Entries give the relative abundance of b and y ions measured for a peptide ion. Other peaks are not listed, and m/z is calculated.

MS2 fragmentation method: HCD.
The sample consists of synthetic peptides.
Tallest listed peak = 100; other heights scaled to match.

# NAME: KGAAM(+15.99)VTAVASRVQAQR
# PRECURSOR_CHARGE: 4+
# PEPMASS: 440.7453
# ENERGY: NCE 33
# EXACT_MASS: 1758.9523
m/z                   Relative intensity    annotation
=================================================================
175.119               35                    y(1)+
186.124               2                     b(2)+
238.120               14                    b(5)++
257.161               2                     b(3)+
287.655               1                     b(6)++
303.178               7                     y(2)+
328.198               22                    b(4)+
338.178               11                    b(7)++
374.215               3                     y(3)+
379.225               1                     y(6)++
422.741               16                    y(7)++
458.260               64                    y(8)++
475.233               22                    b(5)+
502.266               5                     b(11)++
502.273               5                     y(4)+
507.794               62                    y(9)++
543.312               100                   y(10)++
574.302               12                    b(6)+
593.836               43                    y(11)++
601.342               5                     y(5)+
643.370               8                     y(12)++
675.349               3                     b(7)+
746.387               5                     b(8)+
//

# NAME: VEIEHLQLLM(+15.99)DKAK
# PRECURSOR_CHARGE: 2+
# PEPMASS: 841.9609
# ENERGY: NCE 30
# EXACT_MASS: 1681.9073
m/z                   Relative intensity    annotation
=================================================================
147.113               18                    y(1)+
218.150               37                    y(2)+
229.118               97                    b(2)+
342.202               25                    b(3)+
346.245               47                    y(3)+
461.272               25                    y(4)+
471.245               14                    b(4)+
481.769               3                     b(8)++
481.771               3                     y(8)++
606.842               52                    y(10)++
608.304               100                   b(5)+
608.307               100                   y(5)+
671.363               20                    y(11)++
721.388               86                    b(6)+
721.391               86                    y(6)+
727.905               52                    y(12)++
733.390               8                     b(12)++
768.908               31                    b(13)++
792.427               14                    y(13)++
834.475               35                    y(7)+
849.446               52                    b(7)+
962.531               91                    b(8)+
962.534               91                    y(8)+
1075.615              83                    b(9)+
1075.618              83                    y(9)+
1212.677              26                    y(10)+
1222.650              8                     b(10)+
1337.677              15                    b(11)+
1341.719              11                    y(11)+
//

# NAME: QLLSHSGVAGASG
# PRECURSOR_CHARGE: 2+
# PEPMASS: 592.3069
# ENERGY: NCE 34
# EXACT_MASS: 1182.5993
m/z                   Relative intensity    annotation
=================================================================
163.071               100                   y(2)+
234.108               4                     y(3)+
242.150               9                     b(2)+
291.130               3                     y(4)+
355.234               3                     b(3)+
362.167               4                     y(5)+
411.727               3                     b(8)++
475.756               9                     b(10)++
666.357               3                     b(6)+
723.378               8                     b(7)+
822.447               11                    b(8)+
893.484               8                     b(9)+
942.464               9                     y(11)+
950.505               14                    b(10)+
1021.543              11                    b(11)+
//

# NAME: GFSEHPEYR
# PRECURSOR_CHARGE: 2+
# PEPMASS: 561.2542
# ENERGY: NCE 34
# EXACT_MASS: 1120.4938
m/z                   Relative intensity    annotation
=================================================================
175.119               30                    y(1)+
205.097               10                    b(2)+
292.129               8                     b(3)+
338.182               27                    y(2)+
351.172               24                    y(5)++
459.209               16                    y(7)++
467.225               5                     y(3)+
532.743               6                     y(8)++
558.231               16                    b(5)+
564.278               100                   y(4)+
701.337               29                    y(5)+
830.379               9                     y(6)+
917.411               32                    y(7)+
//

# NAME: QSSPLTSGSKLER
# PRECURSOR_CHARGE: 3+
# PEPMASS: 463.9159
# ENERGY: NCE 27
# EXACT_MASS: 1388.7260
m/z                   Relative intensity    annotation
=================================================================
175.119               8                     y(1)+
216.098               8                     b(2)+
273.174               1                     y(4)++
303.130               2                     b(3)+
304.162               2                     y(2)+
316.690               3                     y(5)++
345.201               8                     y(6)++
388.717               30                    y(7)++
417.246               8                     y(3)+
439.241               63                    y(8)++
495.783               37                    y(9)++
543.793               1                     b(11)++
544.309               100                   y(10)++
587.825               39                    y(11)++
631.341               19                    y(12)++
632.373               6                     y(5)+
689.394               11                    y(6)+
776.426               16                    y(7)+
877.474               17                    y(8)+
990.558               3                     y(9)+
//

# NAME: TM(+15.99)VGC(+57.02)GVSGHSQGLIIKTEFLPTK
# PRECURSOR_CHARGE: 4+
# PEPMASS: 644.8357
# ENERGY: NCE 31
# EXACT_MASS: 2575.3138
m/z                   Relative intensity    annotation
=================================================================
147.113               33                    y(1)+
248.160               13                    y(2)+
249.090               100                   b(2)+
345.213               83                    y(3)+
348.159               14                    b(3)+
405.180               4                     b(4)+
458.297               12                    y(4)+
482.279               14                    y(8)++
538.821               7                     y(9)++
590.337               5                     y(16)+++
605.366               15                    y(5)+
619.347               30                    y(17)+++
637.766               5                     b(13)++
652.370               8                     y(18)+++
671.377               16                    y(19)+++
724.721               14                    y(20)+++
734.408               14                    y(6)+
743.728               44                    y(21)+++
776.751               35                    y(22)+++
787.961               16                    y(14)++
835.456               52                    y(7)+
856.491               7                     y(15)++
885.001               9                     y(16)++
928.517               35                    y(17)++
963.551               23                    y(8)+
978.052               5                     y(18)++
1006.562              15                    y(19)++
1076.635              13                    y(9)+
1189.719              4                     y(10)+
//

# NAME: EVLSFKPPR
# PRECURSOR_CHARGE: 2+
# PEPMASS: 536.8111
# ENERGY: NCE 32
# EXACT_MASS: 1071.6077
m/z                   Relative intensity    annotation
=================================================================
175.119               26                    y(1)+
229.118               59                    b(2)+
249.163               5                     y(4)++
272.172               8                     y(2)+
322.698               6                     y(5)++
342.202               11                    b(3)+
366.214               37                    y(6)++
369.224               100                   y(3)+
401.229               3                     b(7)++
422.756               79                    y(7)++
429.234               6                     b(4)+
472.290               13                    y(8)++
497.319               42                    y(4)+
644.388               46                    y(5)+
704.398               3                     b(6)+
731.420               97                    y(6)+
844.504               62                    y(7)+
//

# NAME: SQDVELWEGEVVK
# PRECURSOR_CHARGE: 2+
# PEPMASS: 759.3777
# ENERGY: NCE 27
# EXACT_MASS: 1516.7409
m/z                   Relative intensity    annotation
=================================================================
147.113               11                    y(1)+
216.098               77                    b(2)+
246.181               10                    y(2)+
331.125               100                   b(3)+
345.250               10                    y(3)+
423.721               1                     y(7)++
430.193               28                    b(4)+
474.292               4                     y(4)+
480.263               1                     y(8)++
531.314               29                    y(5)+
544.785               1                     y(9)++
559.236               19                    b(5)+
594.319               1                     y(10)++
660.356               35                    y(6)+
672.320               13                    b(6)+
715.862               1                     y(12)++
846.436               79                    y(7)+
858.399               5                     b(7)+
959.520               56                    y(8)+
987.442               3                     b(8)+
1044.463              1                     b(9)+
1088.562              83                    y(9)+
1173.506              2                     b(10)+
1187.631              25                    y(10)+
1272.574              1                     b(11)+
1302.658              65                    y(11)+
1371.643              1                     b(12)+
//

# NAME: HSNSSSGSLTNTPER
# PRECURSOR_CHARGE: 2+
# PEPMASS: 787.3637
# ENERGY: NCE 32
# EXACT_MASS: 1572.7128
m/z                   Relative intensity    annotation
=================================================================
175.119               17                    y(1)+
225.098               100                   b(2)+
339.141               10                    b(3)+
401.214               26                    y(3)+
426.173               6                     b(4)+
502.262               9                     y(4)+
600.237               4                     b(6)+
616.305               7                     y(5)+
717.353               14                    y(6)+
830.437               5                     y(7)+
917.469               5                     y(8)+
958.422               5                     b(10)+
974.490               24                    y(9)+
1061.522              30                    y(10)+
1072.465              6                     b(11)+
1148.554              25                    y(11)+
1235.586              27                    y(12)+
1349.629              56                    y(13)+
1436.661              54                    y(14)+
//